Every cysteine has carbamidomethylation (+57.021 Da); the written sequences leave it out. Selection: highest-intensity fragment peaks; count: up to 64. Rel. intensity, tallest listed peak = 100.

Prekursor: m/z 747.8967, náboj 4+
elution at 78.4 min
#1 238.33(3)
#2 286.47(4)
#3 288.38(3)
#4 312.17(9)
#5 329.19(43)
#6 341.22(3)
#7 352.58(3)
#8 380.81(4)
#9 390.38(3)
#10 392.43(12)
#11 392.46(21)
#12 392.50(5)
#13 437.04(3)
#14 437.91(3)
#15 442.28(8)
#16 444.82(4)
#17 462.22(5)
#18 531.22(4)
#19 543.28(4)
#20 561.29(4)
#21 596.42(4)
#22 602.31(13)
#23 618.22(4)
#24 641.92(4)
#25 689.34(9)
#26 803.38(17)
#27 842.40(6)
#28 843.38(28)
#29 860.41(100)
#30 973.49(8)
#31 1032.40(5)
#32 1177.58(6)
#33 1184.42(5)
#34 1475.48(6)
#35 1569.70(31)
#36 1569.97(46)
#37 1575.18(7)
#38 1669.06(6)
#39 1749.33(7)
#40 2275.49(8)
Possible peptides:
1. SSSSLVKKLAVATTQFYGFIGNSCLPGR (0.90)
Precursor mass error: +1.3 ppm; Organism: Schistosoma mansoni; Order taken from the database: S1-L5, K7-Y17, G18-F19, P26-R28
Fragment annotation:
y3-NH3: 312.17
y3: 329.19
y4: 442.28
b5: 462.22
b6-H2O: 543.28
b6: 561.29
y5: 602.31
y6: 689.34
y7: 803.38
y8-H2O: 842.40
y8-NH3: 843.38
y8: 860.41
y9: 973.49
y11: 1177.58

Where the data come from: Organism: Schistosoma mansoni. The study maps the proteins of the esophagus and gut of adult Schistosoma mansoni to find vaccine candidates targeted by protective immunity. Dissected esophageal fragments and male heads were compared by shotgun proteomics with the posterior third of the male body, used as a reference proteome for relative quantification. The sample: material: esophageal fragment; time: adult, 45 days after mouse infection. For digestion, trypsin was used.